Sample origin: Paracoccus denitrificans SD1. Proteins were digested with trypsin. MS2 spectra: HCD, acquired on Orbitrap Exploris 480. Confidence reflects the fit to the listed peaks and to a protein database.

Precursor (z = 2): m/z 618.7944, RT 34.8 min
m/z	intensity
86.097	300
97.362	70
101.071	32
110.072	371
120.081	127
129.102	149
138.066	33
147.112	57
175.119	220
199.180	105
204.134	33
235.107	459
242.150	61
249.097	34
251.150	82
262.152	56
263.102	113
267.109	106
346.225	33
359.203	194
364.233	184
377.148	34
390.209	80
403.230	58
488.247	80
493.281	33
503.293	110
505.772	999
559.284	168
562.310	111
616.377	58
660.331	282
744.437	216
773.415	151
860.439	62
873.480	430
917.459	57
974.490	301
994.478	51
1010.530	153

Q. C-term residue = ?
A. That is arginine (R).

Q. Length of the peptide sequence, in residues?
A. 12 residues in total.

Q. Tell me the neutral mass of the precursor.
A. By the relation M = (m/z − 1.00728) × 2, M is 1235.574 Da.

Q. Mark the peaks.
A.
175.119  y(1) +R
262.152  y(2) +S
359.203  y(3) +P
488.247  y(4) +E
559.284  y(5) +A
660.331  y(6) +T
773.415  y(7) +L
860.439  y(8) +S
974.490  y(10) +GG
263.102  b(2) +DF
377.148  b(4) +GG
235.107  a(2)
86.097  L/I immonium
120.081  F immonium

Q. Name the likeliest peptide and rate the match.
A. DFGGSLTAEPSR
Estimated confidence: 0.99

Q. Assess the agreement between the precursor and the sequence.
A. The computed m/z is 618.7964; the error is therefore -3.2 ppm.

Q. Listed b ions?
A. b2 and b4.

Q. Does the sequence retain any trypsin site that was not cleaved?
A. None present.

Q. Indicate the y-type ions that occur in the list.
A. y1, y2, y3, y4, y5, y6, y7, y8 and y10.